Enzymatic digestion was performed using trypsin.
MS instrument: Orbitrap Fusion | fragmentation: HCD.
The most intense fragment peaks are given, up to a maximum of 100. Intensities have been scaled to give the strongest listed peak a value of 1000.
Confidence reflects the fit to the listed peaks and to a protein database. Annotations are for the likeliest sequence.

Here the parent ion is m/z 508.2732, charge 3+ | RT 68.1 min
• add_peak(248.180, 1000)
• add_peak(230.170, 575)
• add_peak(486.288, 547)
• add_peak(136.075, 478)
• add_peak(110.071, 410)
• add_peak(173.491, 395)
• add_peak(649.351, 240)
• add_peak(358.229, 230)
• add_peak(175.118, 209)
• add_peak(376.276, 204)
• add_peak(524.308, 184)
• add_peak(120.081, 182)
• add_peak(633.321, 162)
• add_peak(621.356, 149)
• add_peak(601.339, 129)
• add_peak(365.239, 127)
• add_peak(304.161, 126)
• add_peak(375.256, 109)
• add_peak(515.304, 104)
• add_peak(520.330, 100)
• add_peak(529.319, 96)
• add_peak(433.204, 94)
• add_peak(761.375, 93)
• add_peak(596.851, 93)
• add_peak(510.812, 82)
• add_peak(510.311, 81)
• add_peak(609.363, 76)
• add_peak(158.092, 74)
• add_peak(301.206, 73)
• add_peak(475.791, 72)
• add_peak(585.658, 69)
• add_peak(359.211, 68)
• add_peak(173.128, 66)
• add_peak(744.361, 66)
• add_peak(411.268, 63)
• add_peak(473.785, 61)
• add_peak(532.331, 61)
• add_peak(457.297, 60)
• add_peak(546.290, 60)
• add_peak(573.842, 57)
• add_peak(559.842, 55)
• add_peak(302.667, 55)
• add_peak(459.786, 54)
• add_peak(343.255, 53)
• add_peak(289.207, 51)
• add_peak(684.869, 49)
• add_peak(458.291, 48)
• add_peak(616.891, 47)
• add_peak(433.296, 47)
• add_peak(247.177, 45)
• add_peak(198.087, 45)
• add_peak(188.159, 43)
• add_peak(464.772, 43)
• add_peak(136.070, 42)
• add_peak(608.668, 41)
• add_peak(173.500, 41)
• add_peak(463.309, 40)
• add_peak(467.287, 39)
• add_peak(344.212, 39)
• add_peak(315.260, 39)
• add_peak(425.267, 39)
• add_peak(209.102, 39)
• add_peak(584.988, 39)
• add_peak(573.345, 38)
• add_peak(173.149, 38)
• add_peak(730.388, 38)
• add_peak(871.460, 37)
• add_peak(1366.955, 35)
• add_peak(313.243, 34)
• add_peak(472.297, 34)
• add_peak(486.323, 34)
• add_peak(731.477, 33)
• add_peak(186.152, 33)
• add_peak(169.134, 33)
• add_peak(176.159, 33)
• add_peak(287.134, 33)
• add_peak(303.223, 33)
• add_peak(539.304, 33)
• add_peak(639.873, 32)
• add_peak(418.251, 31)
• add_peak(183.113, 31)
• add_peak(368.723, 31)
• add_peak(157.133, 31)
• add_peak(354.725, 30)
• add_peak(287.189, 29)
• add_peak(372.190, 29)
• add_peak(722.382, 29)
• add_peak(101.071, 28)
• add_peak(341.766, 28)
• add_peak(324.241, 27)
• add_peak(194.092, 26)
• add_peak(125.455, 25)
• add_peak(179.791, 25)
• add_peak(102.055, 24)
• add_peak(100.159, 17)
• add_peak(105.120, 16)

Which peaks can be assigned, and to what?
y1 (175.118), y2 (304.161), y3 (433.204), y4 (546.290), y5 (633.321), y6 (761.375), b1 (358.229), b2 (486.288), b3 (649.351), y1-NH3 (158.092), y2-NH3 (287.134), y6-H2O^2+ (372.190), a2 (458.291), a3 (621.356), imm. Q (101.071), imm. E (102.055), imm. Y (136.075), whole tag (230.170)

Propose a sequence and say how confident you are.
[TMT6plex]-QQYLQSIEER (0.99)